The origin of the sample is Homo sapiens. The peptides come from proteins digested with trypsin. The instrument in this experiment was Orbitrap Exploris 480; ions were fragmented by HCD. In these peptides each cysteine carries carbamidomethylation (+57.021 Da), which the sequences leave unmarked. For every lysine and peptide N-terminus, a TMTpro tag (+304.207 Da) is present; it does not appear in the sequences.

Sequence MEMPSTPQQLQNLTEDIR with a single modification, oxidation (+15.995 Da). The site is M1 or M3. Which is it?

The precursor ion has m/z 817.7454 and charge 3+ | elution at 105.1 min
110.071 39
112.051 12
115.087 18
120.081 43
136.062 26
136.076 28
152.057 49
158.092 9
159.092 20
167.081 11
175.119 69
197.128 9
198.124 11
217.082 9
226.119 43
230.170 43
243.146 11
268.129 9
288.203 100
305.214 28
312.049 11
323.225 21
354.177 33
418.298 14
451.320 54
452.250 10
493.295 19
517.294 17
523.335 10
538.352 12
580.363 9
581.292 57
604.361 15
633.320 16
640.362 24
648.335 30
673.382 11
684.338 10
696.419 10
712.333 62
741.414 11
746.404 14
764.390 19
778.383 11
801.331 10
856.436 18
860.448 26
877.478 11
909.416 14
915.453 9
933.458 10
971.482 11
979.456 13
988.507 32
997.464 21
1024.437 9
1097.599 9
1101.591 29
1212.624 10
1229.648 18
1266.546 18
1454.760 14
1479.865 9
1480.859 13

Fits M1, not M3: b1 at 452.250 and b2 at 581.292. M1 carries the modification: M(ox)EMPSTPQQLQNLTEDIR.

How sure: 0.99
Annotation: y1 +R 175.119, y2 +I 288.203, y5 +TED 633.320, y6 +L 746.404, y7 +N 860.448, y8 +Q 988.507, y9 +L 1101.591, y10 +Q 1229.648, y12 +PQ 1454.760, b1 +M(ox) 452.250, b2 +E 581.292, b3 +M 712.333, b6 +PST 997.464, y1-NH3 158.092, y8-NH3 971.482, y10-NH3 1212.624, b2-CH4SO 517.294, b3-CH4SO 648.335, b6-H2O 979.456, a3 684.338, internal-PQQ 354.177, intact tag 305.214